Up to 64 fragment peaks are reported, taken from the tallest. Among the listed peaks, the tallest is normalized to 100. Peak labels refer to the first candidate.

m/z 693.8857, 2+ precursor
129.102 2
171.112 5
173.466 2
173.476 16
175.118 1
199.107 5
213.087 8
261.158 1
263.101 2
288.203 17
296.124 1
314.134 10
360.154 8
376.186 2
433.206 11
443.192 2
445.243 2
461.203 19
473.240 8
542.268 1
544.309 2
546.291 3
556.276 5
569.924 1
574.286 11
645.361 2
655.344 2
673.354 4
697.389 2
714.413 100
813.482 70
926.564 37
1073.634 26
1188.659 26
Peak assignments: y1+ +R at 175.118; y2+ +L at 288.203; y6+ at 714.413; y7+ +V at 813.482; y8+ +I at 926.564; y9+ +F at 1073.634; y10+ +D at 1188.659; b2+ +TP at 199.107; b3+ +D at 314.134; b4+ +F at 461.203; b5+ +I at 574.286; b6+ +V at 673.354; y6-NH3+ at 697.389; b3-H2O+ at 296.124; b4-H2O+ at 443.192; b5-H2O+ at 556.276; b6-H2O+ at 655.344; a2+ at 171.112; a4+ at 433.206; a5+ at 546.291; a6+ at 645.361; int(PD) at 213.087; int(FI) at 261.158; int(DF) at 263.101; int(PDF) at 360.154; int(DFI) at 376.186; int(PDFI) at 473.240
Call: TPDFIVPLTDLR 0.99
Modifications: none; Formula: C64H103N15O19; Mass error: +1.0 ppm; Explained intensity: 94%; Protein's organism: Homo sapiens; Measured neutral mass: 1385.757 Da; Stretches of unproven order: T1-P2, P7-D10

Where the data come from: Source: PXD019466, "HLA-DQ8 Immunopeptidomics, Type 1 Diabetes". Taxonomy: Homo sapiens. The peptides were measured without protease digestion. Spectra from Orbitrap Fusion.